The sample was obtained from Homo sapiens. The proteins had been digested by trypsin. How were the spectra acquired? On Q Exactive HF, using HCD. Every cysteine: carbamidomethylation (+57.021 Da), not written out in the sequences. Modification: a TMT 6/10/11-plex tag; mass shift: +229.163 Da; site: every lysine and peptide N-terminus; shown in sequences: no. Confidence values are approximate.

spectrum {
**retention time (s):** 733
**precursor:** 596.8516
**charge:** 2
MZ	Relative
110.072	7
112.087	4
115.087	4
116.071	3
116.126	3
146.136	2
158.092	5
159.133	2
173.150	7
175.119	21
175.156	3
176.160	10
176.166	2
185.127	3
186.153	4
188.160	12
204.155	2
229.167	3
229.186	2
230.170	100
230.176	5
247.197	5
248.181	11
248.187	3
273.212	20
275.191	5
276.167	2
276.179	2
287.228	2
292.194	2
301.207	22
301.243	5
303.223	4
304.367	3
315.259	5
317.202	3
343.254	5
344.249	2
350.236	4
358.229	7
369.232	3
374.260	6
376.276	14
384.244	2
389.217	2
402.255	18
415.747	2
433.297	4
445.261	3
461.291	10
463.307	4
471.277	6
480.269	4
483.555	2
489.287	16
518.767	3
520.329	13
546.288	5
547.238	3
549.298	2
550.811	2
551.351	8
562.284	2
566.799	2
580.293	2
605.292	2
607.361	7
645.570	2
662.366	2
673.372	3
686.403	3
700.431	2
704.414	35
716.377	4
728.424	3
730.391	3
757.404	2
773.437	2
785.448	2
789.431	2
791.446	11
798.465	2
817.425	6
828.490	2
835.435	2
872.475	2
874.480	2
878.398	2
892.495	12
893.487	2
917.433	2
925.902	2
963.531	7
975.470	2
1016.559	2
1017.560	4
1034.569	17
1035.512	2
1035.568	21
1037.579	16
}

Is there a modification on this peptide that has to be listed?
No.

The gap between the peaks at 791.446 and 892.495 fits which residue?
The separation is 101.049, consistent with threonine (T) at residue mass 101.048.

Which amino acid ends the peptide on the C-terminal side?
Lysine [K].

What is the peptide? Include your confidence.
ATSPSGSK
Confidence: high, 99%

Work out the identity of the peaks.
y1 (376.276) | y2 (463.307) | y3 (520.329) | y4 (607.361) | y5 (704.414) | y6 (791.446) | y7 (892.495) | b1 (301.207) | b2 (402.255) | b3 (489.287) | b5 (673.372) | b6 (730.391) | b7 (817.425) | y5-H2O (686.403) | y6-H2O (773.437) | y7-H2O (874.480) | b2-H2O (384.244) | b3-H2O (471.277) | a1 (273.212) | a2 (374.260) | a3 (461.291) | a7 (789.431) | whole tag (230.170)

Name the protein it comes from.
Mitotic spindle assembly checkpoint protein MAD1 (MAD1L1, Q9Y6D9), residues 667 to 674.